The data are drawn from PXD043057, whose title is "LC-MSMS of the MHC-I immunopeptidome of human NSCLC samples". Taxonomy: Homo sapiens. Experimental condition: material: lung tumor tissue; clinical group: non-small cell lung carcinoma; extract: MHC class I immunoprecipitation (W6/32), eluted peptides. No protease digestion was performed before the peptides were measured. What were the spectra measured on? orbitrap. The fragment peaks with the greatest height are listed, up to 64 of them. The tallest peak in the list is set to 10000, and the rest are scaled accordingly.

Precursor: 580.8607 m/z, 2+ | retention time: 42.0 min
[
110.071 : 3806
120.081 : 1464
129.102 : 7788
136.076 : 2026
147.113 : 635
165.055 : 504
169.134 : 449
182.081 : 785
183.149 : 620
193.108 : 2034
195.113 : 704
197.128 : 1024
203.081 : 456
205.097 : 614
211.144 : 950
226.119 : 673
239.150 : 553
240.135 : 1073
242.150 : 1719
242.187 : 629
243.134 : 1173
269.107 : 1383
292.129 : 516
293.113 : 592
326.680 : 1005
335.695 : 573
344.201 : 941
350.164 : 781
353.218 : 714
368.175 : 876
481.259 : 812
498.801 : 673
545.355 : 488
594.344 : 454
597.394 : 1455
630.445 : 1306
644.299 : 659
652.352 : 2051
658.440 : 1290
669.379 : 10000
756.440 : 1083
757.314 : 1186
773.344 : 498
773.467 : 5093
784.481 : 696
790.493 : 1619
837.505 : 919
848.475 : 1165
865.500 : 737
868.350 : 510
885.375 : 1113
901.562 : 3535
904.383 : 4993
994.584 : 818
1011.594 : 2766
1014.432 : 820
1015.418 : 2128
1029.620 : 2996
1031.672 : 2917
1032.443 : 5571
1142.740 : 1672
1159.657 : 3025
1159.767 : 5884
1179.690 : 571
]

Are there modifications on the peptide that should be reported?
No modifications to list.

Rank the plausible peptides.
RLKFIDKQL (99%)

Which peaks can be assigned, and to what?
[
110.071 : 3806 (none)
120.081 : 1464 (imm. F)
129.102 : 7788 (none)
136.076 : 2026 (none)
147.113 : 635 (none)
165.055 : 504 (none)
169.134 : 449 (none)
182.081 : 785 (none)
183.149 : 620 (none)
193.108 : 2034 (none)
195.113 : 704 (none)
197.128 : 1024 (none)
203.081 : 456 (none)
205.097 : 614 (none)
211.144 : 950 (none)
226.119 : 673 (none)
239.150 : 553 (none)
240.135 : 1073 (none)
242.150 : 1719 (y2-H2O)
242.187 : 629 (none)
243.134 : 1173 (y2-NH3)
269.107 : 1383 (none)
292.129 : 516 (none)
293.113 : 592 (none)
326.680 : 1005 (none)
335.695 : 573 (none)
344.201 : 941 (none)
350.164 : 781 (none)
353.218 : 714 (none)
368.175 : 876 (none)
481.259 : 812 (none)
498.801 : 673 (none)
545.355 : 488 (b4)
594.344 : 454 (none)
597.394 : 1455 (none)
630.445 : 1306 (a5)
644.299 : 659 (none)
652.352 : 2051 (none)
658.440 : 1290 (b5)
669.379 : 10000 (none)
756.440 : 1083 (b6-NH3)
757.314 : 1186 (none)
773.344 : 498 (none)
773.467 : 5093 (b6)
784.481 : 696 (none)
790.493 : 1619 (none)
837.505 : 919 (none)
848.475 : 1165 (none)
865.500 : 737 (none)
868.350 : 510 (none)
885.375 : 1113 (none)
901.562 : 3535 (b7)
904.383 : 4993 (none)
994.584 : 818 (none)
1011.594 : 2766 (none)
1014.432 : 820 (none)
1015.418 : 2128 (none)
1029.620 : 2996 (b8)
1031.672 : 2917 (none)
1032.443 : 5571 (none)
1142.740 : 1672 (none)
1159.657 : 3025 (none)
1159.767 : 5884 (none)
1179.690 : 571 (none)
]

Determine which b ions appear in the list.
b4, b5, b6, b7 and b8.